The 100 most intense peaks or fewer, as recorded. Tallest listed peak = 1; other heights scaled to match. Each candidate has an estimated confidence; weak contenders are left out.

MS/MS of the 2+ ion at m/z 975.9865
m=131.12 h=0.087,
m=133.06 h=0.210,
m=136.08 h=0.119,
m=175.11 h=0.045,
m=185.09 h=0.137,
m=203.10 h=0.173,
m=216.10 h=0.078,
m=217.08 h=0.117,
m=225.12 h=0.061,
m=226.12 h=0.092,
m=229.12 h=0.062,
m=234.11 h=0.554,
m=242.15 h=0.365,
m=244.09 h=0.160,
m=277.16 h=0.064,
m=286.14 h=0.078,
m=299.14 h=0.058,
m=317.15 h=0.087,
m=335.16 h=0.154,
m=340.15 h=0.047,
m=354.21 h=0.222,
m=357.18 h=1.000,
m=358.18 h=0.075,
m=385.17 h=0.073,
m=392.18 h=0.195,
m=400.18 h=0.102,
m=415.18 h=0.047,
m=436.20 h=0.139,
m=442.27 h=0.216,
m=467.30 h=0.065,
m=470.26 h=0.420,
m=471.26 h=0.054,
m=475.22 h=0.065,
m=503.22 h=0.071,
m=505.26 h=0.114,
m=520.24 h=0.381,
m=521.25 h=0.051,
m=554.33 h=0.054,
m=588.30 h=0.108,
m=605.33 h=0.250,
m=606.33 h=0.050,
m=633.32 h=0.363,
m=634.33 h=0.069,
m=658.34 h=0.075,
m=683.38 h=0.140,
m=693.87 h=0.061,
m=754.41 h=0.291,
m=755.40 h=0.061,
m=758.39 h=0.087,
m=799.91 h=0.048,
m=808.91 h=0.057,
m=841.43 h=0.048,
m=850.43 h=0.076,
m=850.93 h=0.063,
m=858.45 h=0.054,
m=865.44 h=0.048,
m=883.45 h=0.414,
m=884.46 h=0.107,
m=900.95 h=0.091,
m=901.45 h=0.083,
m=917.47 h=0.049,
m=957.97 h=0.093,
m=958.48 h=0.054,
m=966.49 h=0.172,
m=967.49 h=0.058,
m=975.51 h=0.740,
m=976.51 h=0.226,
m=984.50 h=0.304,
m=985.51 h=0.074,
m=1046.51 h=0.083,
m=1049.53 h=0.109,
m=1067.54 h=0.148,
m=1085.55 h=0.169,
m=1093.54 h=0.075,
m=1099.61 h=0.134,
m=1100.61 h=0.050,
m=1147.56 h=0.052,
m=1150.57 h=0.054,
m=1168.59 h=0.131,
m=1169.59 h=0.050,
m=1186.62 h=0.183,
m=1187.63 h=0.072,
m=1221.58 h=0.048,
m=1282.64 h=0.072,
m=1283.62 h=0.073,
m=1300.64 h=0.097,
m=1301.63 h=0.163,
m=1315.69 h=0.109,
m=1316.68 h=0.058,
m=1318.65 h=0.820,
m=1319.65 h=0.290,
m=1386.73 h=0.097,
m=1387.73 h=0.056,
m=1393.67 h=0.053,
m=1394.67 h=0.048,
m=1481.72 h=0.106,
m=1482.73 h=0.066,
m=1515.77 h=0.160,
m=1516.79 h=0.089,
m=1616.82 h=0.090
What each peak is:
133.06 y1
136.08 Y immonium
175.11 int. TT-28
185.09 int. TT-18
203.10 int. TT
216.10 y2-18
217.08 y2-17
225.12 b2-17
226.12 int. PQ
229.12 int. DL
234.11 y2
242.15 b2
244.09 int. QD
277.16 int. LY
317.15 y3-18
335.16 y3
340.15 b3-17
354.21 int. PQK
357.18 b3
358.18 b3 13C
392.18 int. DLY
436.20 y4
442.27 a4
467.30 int. PQKL
470.26 b4
471.26 b4 13C
520.24 int. QDLY
521.25 int. QDLY 13C
554.33 int. PQKLS
605.33 a5
606.33 a5 13C
633.32 b5
634.33 b5 13C
658.34 b11^2
683.38 int. PQKLSE
693.87 b12^2
758.39 b13^2
799.91 b14-18^2
808.91 b14^2
850.43 b15-18^2
850.93 b15-18^2 13C
900.95 b16-18^2
1093.54 y10
1099.61 b9
1100.61 b9 13C
1221.58 y11
1300.64 y12-18
1301.63 y12-17
1315.69 b11
1316.68 b11 13C
1318.65 y12
1319.65 y12 13C
1386.73 b12
1387.73 b12 13C
1481.72 y13
1482.73 y13 13C
1515.77 b13
1516.79 b13 13C
1616.82 b14
Potential peptides:
#1 IQDLYPQKLSEAETTTN | 0.99
Theoretical neutral mass: 1949.9582 Da | Matched intensity: 65% | Source protein: Biopolymer transport protein ExbD/TolR (Celly_1828, F0RC17) | Precursor neutral mass: 1949.958 Da | Order not shown by the fragments: I1-Q2, K8-L9, S10-E11

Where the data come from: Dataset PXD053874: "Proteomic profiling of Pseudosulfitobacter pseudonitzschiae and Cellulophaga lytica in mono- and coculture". Species listed for the study: Cellulophaga lytica and Pseudosulfitobacter pseudonitzschiae. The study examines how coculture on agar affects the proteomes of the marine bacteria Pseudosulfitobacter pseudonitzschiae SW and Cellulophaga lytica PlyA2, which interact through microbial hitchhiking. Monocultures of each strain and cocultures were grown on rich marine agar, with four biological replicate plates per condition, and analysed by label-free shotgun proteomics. The sample: material: cells from agar colonies; medium: RMAR agar (1.2% agar). Cleaved with trypsin. The spectra come from Orbitrap Exploris 480, and fragmentation was by HCD.